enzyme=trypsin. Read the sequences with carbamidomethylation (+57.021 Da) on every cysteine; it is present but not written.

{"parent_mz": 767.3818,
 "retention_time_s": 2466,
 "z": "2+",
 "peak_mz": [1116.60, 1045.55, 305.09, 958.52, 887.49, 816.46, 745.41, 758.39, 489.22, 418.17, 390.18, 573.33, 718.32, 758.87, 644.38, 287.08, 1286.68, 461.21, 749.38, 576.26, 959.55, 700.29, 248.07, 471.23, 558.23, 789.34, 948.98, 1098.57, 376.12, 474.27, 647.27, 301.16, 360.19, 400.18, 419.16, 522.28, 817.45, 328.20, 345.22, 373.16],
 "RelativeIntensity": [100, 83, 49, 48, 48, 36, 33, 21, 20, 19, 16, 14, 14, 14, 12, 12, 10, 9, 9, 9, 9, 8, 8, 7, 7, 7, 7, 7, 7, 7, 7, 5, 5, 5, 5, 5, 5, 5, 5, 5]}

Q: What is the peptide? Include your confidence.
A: CSGIASAAATAVEVAR
Chance of being right: 99%

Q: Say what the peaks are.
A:
* 248.07 = b2
* 287.08 = b3-18
* 305.09 = b3
* 328.20 = y3-17
* 345.22 = y3
* 390.18 = a4
* 400.18 = b4-18
* 418.17 = b4
* 461.21 = a5
* 474.27 = y4
* 489.22 = b5
* 558.23 = b6-18
* 573.33 = y5
* 576.26 = b6
* 644.38 = y6
* 647.27 = b7
* 700.29 = b8-18
* 718.32 = b8
* 745.41 = y7
* 758.39 = parent-18^2
* 758.87 = parent-17^2
* 789.34 = b9
* 816.46 = y8
* 817.45 = y8+i
* 887.49 = y9
* 958.52 = y10
* 1045.55 = y11
* 1098.57 = y12-18
* 1116.60 = y12
* 1286.68 = y14

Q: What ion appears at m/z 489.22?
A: The identity of the m/z 489.22 peak is b5: the first 5 residues (CSGIA), charge 1+.

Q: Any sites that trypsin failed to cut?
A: Missed sites: 0.

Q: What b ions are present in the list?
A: b2, b3, b4, b5, b6, b7, b8 and b9.

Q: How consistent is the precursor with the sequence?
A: Compared with the calculated m/z (767.3881), the error amounts to -8.2 ppm.